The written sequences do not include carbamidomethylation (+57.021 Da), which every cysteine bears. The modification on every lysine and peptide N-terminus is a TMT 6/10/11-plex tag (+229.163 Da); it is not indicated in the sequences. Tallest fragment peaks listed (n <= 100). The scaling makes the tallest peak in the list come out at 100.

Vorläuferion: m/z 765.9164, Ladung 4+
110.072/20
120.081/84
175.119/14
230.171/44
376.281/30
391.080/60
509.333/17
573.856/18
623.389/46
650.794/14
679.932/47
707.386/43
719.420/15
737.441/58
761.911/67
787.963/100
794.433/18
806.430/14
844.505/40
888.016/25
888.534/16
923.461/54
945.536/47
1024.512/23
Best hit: YTVGGSETFDSLTDLVEHFKK
How sure: 99%
Modified residues: only the fixed ones
Formula: C131[13C]12H221N28[15N]3O42
Mass error: -1.9 ppm
Matched intensity: 78%
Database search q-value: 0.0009
Precursor neutral mass: 3059.636 Da
Order not fixed by the main ion series: Y1-G5, H18-K20
Assignments:
110.07,H immonium
120.08,F immonium
230.17,cleaved tag
376.28,y(1)+
509.33,y(4)++
573.86,y(5)++
623.39,y(6)++
679.93,y(7)++
707.39,b(5)+
737.44,y(8)++
787.96,y(9)++
794.43,b(6)+
844.51,y(10)++
888.02,y(11)++
923.46,b(7)+
945.54,y(12)++
1024.51,b(8)+

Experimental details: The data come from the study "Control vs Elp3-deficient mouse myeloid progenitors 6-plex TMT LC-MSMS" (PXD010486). Derived from Mus musculus. FACS-sorted Lin- Sca1- Kit+ cells; RIPA lysis, methanol-chloroform precipitation, TCEP/iodoacetamide, trypsin; TMT 6-plex labelling, offline C18 reversed-phase fractionation into 10 pools; nanoLC C18, Q Exactive Plus, top-20 DDA HCD. Experimental condition: material: bone marrow myeloid progenitor cells (Lineage- Sca1- Kit+); genotypes mixed: control (Elp3 floxed) and Elp3-deficient (Elp3 floxed vav-iCre), 3 each. Proteins were digested with trypsin.